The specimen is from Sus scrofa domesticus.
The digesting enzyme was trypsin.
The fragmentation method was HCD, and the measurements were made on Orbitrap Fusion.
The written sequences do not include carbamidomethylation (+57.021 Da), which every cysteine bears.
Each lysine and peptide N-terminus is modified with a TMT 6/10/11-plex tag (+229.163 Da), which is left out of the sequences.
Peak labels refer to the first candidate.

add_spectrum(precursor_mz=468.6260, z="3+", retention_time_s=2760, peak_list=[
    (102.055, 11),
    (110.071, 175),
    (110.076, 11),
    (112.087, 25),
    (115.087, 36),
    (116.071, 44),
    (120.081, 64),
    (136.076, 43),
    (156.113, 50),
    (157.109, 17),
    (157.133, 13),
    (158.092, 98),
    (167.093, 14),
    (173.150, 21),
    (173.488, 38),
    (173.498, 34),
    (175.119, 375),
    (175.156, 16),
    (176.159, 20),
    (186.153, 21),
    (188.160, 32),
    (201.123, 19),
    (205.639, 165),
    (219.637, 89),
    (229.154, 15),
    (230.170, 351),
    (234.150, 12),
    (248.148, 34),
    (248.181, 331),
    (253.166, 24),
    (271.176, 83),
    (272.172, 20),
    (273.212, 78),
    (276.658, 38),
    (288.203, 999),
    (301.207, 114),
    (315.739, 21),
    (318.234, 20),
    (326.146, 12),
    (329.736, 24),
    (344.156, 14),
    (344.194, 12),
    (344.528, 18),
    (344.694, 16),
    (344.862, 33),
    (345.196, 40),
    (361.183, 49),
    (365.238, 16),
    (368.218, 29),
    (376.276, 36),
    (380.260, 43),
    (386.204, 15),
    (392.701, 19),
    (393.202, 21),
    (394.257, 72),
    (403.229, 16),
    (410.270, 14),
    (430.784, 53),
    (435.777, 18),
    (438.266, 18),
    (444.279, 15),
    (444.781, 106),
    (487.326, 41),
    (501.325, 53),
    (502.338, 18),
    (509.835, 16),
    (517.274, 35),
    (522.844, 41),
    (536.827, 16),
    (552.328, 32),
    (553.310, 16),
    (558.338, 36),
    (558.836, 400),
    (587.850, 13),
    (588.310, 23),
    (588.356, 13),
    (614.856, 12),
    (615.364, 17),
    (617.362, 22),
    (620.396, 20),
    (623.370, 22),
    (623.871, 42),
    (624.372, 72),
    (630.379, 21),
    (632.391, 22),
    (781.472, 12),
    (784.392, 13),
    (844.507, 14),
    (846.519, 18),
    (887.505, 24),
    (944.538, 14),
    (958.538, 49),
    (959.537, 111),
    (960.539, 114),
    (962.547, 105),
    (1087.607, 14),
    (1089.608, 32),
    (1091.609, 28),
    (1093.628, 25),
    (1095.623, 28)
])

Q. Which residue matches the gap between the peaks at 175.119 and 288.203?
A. Delta = 113.084; match: leucine or isoleucine (L/I) (residue mass 113.084).

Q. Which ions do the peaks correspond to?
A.
- y1+, 175.119
- y2+, 288.203
- y3+, 403.229
- y5+, 617.362
- b1+, 301.207
- b2++, 329.736
- b3++, 394.257
- b4++, 444.781
- b5++, 501.325
- b6++, 558.836
- y1-H2O+, 157.109
- y1-NH3+, 158.092
- y2-NH3+, 271.176
- y3-NH3+, 386.204
- b4-H2O++, 435.777
- a1+, 273.212
- internal KET, 588.356
- imm E, 102.055
- imm R-NH3, 112.087
- whole tag, 230.170

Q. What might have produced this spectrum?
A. AKETLDLR
Certainty: near certain

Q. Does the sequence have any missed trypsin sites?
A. It contains 1, located after K2.

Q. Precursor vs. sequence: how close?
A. The mass error is +0.9 ppm, as the calculated m/z is 468.6256.

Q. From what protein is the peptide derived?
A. Troponin I, cardiac muscle (TNNI3, A0A8D1N9E9), residues 226 to 233; the same sequence is also encoded elsewhere (other genes: 6).